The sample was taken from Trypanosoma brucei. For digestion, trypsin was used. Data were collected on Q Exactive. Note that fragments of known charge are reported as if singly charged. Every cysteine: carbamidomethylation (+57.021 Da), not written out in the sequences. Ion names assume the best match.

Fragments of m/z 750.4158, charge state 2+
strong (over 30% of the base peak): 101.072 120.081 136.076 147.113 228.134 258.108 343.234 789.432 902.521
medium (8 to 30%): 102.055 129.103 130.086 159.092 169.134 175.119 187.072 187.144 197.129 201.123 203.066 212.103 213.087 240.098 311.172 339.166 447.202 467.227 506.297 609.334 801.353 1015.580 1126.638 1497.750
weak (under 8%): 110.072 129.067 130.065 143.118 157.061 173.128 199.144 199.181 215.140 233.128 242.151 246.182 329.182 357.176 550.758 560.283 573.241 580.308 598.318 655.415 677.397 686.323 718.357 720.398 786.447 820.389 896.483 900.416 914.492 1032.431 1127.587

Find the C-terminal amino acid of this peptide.
It is lysine (K).

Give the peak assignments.
147.113 [y1 +K], 246.182 [y2 +V], 343.234 [y3 +P], 506.297 [y4 +Y], 789.432 [y6 +PW], 902.521 [y7 +L], 187.072 [b2 +EG], 258.108 [b3 +A], 357.176 [b4 +V], 598.318 [b6 +QL], 129.103 [y1-H2O], 130.086 [y1-NH3], 1126.638 [y9-NH3], 240.098 [b3-H2O], 339.166 [b4-H2O], 467.227 [b5-H2O], 580.308 [b6-H2O], 102.055 [a1], 329.182 [a4], 129.067 [internal-GA], 169.134 [internal-PV-CO], 197.129 [internal-PV], 228.134 [internal-VQ], 242.151 [internal-QL], 447.202 [internal-PWY], 560.283 [internal-LPWY], 101.072 [Q immonium], 136.076 [Y immonium], 159.092 [W immonium]

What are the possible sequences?
- EGAVQLLPWYPVK (very strong, 99%)

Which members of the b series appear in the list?
b2, b3, b4 and b6.